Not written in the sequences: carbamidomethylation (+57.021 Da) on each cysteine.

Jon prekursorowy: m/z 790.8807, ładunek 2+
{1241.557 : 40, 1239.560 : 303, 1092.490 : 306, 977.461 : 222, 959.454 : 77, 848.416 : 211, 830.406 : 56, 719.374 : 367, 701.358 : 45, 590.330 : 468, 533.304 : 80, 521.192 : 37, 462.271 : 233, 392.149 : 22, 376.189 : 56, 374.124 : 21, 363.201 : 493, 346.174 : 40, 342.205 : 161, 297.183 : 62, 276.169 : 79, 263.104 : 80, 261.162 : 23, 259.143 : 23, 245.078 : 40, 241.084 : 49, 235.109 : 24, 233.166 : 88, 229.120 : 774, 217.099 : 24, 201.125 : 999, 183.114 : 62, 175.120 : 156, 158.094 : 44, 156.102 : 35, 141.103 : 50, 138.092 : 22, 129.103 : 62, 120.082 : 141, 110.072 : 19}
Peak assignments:
| m/z | ion |
|---|---|
| 175.120 | y(1) +R |
| 276.169 | y(2) +T |
| 363.201 | y(3) +S |
| 462.271 | y(4) +V |
| 533.304 | y(5) +A |
| 590.330 | y(6) +G |
| 719.374 | y(7) +E |
| 848.416 | y(8) +E |
| 977.461 | y(9) +E |
| 1092.490 | y(10) +D |
| 1239.560 | y(11) +F |
| 229.120 | b(2) +DL |
| 342.205 | b(3) +I |
| 158.094 | y(1)-NH3 |
| 259.143 | y(2)-NH3 |
| 346.174 | y(3)-NH3 |
| 701.358 | y(7)-H2O |
| 830.406 | y(8)-H2O |
| 959.454 | y(9)-H2O |
| 201.125 | a(2) |
| 233.166 | int(IF-CO) |
| 235.109 | int(FD-CO) |
| 245.078 | int(DE) |
| 261.162 | int(IF) |
| 263.104 | int(FD) |
| 374.124 | int(DEE) |
| 376.189 | int(IFD) |
| 392.149 | int(FDE) |
| 521.192 | int(FDEE) |
| 120.082 | imm F |
Candidate: DLIFDEEEGAVSTR
Reliability: 0.99
Close rivals: -
Mods: none
Formula: C67H105N17O27
Calculated monoisotopic mass: 1579.7366 Da
Precursor error: +6.5 ppm
Observed mass: 1579.747 Da
Order taken from the database: D1-L2

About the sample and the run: Organism of origin: Homo sapiens. Fragmentation was done with HCD.